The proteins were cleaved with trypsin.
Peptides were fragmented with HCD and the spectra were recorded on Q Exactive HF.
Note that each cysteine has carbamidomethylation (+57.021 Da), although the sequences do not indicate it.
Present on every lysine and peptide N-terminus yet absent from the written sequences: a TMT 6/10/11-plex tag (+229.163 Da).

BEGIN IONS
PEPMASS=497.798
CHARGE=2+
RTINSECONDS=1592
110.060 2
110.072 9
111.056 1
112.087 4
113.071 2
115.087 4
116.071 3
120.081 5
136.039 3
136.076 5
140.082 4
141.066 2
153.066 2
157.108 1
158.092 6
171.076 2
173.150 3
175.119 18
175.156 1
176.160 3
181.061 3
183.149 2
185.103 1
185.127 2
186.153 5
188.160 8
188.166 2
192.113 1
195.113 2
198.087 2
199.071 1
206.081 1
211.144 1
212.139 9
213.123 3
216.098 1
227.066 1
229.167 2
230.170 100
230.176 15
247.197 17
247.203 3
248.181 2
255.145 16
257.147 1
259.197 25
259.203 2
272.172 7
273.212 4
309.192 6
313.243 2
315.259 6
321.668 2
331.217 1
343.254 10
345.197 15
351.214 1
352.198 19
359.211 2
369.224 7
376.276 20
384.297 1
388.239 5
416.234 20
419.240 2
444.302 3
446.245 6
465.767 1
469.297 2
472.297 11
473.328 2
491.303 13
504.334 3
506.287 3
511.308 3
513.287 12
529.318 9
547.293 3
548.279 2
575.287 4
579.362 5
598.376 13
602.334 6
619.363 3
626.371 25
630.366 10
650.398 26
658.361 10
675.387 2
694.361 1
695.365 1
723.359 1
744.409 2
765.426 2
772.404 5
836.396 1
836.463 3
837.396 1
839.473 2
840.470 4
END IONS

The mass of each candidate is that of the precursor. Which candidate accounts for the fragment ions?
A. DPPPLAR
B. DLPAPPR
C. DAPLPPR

DAPLPPR, choice C.

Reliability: 0.99
Fragment matches: intact tag = 230.170 | y6 = 650.398 | b4 = 626.371 | b2 = 416.234 | y3-17 = 352.198 | y1 = 175.119 | y2-17 = 255.145 | b1 = 345.197 | a4 = 598.376 | b3 = 513.287 | y3 = 369.224 | y2 = 272.172 | y1-17 = 158.092 | a2 = 388.239 | y5 = 579.362 | imm. R-17 = 112.087 | y1-18 = 157.108 | y3-18 = 351.214
Likely also present: LEGENTQDK [z=3] - y1 = 376.276 | b2 = 472.297 | y2 = 491.303 | b3 = 529.318 | y3 = 619.363 | b4 = 658.361 | b5 = 772.404